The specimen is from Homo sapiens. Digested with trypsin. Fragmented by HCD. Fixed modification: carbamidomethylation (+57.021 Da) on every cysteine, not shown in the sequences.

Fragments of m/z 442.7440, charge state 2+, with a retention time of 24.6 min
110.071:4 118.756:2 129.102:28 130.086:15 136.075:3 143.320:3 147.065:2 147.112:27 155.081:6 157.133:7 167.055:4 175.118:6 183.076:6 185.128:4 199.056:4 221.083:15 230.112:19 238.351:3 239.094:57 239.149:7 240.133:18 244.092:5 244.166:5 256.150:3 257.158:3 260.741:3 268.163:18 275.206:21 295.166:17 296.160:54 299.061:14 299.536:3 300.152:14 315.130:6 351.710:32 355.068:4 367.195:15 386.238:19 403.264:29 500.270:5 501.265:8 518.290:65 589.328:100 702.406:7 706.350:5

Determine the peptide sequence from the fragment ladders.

The precursor is at m/z 442.7440, its charge is 2+, and its neutral mass is 883.473 Da.

y series, C-terminal end first, starting from the mass of water plus a proton (19.018):
y1 147.112: +128.094 = K
y2 275.206: +128.094 = K
y3 403.264: +128.058 = Q
y4 518.290: +115.026 = D
y5 589.328: +71.038 = A
y6 702.406: +113.078 = L/I
End of the y ladder to MH+: 182.07 = a gap, not read here

b ions read from the N-terminal end; the starting point is a proton (1.007):
b? 183.076: +182.069 = a gap, not read here
b? 296.160: +113.084 = L/I
b? 367.195: +71.035 = A

Sequence with mass gaps: <182.069>LADQKK. Any L could be I.

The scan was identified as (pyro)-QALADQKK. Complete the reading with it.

Gap 182.069 -> (pyro)-QA (182.069)
Peptide mass: 883.476 Da (calculated).

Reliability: confident
Matched peaks:
y1-H2O	129.102
y1-NH3	130.086
y1	147.112
a2	155.081
int. AL-CO	157.133
b2	183.076
int. AL	185.128
int. DQ	244.092
int. QK	257.158
a3	268.163
y2	275.206
y5++	295.166
b3	296.160
int. LAD	300.152
int. ADQ	315.130
y6++	351.710
b4	367.195
y3-NH3	386.238
y3	403.264
y4-NH3	501.265
y4	518.290
y5	589.328
y6	702.406